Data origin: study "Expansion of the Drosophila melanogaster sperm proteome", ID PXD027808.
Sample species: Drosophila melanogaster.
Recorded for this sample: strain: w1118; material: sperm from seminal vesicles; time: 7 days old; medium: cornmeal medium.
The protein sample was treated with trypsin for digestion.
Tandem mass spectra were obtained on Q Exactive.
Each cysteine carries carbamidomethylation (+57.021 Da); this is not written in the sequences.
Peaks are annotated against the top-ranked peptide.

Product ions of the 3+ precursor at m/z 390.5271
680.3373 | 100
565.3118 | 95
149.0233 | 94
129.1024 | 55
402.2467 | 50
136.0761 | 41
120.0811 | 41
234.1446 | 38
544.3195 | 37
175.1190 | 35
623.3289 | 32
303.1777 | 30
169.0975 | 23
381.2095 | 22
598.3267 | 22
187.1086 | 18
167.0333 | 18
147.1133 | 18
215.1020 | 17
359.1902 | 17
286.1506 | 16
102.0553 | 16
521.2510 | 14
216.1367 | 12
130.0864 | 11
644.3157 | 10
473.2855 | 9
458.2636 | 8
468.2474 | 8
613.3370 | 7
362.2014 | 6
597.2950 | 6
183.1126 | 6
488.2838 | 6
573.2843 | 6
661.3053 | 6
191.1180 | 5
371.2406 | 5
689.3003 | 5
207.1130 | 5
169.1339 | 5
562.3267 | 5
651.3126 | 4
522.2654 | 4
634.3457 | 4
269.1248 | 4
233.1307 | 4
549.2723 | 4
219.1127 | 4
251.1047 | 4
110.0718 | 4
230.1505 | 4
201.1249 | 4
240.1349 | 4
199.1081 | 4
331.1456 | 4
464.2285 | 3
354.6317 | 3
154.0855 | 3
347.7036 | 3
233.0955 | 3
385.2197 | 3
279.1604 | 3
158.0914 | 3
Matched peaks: E immonium 102.0553; F immonium 120.0811; y1-H2O 129.1024; y1-NH3 130.0864; y1 147.1133; y2-H2O 216.1367; b2 230.1505; y2 234.1446; b3 359.1902; y3 381.2095; b4 458.2636; y4 468.2474; b5 573.2843; y5 597.2950
Candidate sequences:
  TKEVDESFSK (0.99)
PTMs: none | Matched intensity: 25% | Cleavages seen: 8 of 9 | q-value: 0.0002 | From protein: Dynein, axonemal, heavy chain 3, isoform D (Dnah3, Q9VZ77) | Residues whose order the peaks leave open: T1-K2